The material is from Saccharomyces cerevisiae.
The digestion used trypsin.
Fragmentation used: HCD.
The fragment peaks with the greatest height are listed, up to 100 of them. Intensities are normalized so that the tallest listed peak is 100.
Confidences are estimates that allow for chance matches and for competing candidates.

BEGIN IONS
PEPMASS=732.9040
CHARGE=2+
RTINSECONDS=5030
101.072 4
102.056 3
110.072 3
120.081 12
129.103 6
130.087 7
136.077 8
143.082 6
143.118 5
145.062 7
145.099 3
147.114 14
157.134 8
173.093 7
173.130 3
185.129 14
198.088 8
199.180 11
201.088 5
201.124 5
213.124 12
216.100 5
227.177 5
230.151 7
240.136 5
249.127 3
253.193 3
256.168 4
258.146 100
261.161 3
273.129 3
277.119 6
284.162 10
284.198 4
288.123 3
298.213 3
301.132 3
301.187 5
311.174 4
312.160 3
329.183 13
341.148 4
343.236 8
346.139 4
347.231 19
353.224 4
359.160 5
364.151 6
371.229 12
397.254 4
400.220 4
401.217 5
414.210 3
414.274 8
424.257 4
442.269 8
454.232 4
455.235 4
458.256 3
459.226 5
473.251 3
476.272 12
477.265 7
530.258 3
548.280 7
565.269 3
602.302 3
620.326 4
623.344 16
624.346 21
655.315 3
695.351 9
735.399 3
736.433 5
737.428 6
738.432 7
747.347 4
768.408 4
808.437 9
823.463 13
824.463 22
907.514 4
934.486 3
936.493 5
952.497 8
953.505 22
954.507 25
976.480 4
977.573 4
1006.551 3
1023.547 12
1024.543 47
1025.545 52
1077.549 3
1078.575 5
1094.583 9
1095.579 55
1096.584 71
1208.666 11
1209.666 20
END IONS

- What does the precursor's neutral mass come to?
  That works out to 1463.793 Da: (m/z − 1.00728) × 2.

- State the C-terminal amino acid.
  K, that is, lysine.

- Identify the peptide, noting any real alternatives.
  SGLLAAESIFESIK
Assignment confidence: high, 99%

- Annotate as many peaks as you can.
  258.146  b3
824.463  b9-H2O
624.346  b7-H2O
347.231  y3
623.344  y5
147.114  y1
823.463  y7
371.229  b4
120.081  immonium F
1023.547  y9
476.272  y4
1094.583  y10
343.236  a4
442.269  b5
952.497  y8
414.274  a5
230.151  a3
130.087  y1-NH3
145.062  b2
129.103  y1-H2O
364.151  FES internal
240.136  b3-H2O
736.433  y6
359.160  AAES internal
424.257  b5-H2O
256.168  LAA internal
346.139  FES-H2O internal
353.224  b4-H2O
284.198  GLL internal
1077.549  y10-NH3
298.213  LLA internal
102.056  immonium E
458.256  y4-H2O
934.486  y8-H2O
288.123  AES internal

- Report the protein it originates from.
  Probable electron transfer flavoprotein-ubiquinone oxidoreductase, mitochondrial (CIR2, Q08822), residues 403 to 416.

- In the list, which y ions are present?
  y1, y3, y4, y5, y6, y7, y8, y9 and y10.